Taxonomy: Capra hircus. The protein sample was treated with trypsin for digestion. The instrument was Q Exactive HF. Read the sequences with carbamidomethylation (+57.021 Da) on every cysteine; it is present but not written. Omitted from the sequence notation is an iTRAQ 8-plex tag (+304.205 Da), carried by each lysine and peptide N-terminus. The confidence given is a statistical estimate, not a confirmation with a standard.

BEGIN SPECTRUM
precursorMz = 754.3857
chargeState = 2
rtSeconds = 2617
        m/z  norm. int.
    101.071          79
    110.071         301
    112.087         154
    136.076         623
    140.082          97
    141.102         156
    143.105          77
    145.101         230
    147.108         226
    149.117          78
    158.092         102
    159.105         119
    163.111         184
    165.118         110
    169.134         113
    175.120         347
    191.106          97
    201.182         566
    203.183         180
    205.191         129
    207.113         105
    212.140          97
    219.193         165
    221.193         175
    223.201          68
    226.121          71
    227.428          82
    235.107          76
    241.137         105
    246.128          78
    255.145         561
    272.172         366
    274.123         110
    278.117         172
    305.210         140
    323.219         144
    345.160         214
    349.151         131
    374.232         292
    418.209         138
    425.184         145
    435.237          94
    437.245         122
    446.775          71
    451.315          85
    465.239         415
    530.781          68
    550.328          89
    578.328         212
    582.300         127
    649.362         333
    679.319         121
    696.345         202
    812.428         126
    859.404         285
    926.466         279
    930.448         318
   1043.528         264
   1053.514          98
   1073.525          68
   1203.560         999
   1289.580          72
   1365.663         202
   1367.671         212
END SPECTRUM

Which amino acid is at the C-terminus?
The residue is arginine (R).

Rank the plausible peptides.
{"CLAYNFYPR": "99%"}

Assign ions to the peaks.
136.08 imm Y, 255.15 y2-NH3, 465.24 b1, 272.17 y2, 175.12 y1, 649.36 b3, 930.45 y7, 859.40 y6, 926.47 b5, 1043.53 y8, 578.33 b2, 696.35 y5, 112.09 imm R-NH3, 305.21 whole tag, 418.21 y3-NH3, 349.15 int(AYN), 582.30 y4, 812.43 b4, 437.25 a1, 679.32 y5-NH3, 207.11 int(AY-CO), 158.09 y1-NH3, 435.24 y3, 550.33 a2, 235.11 int(AY), 1073.53 b6

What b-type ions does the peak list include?
b1, b2, b3, b4, b5 and b6.

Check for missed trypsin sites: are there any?
No, none.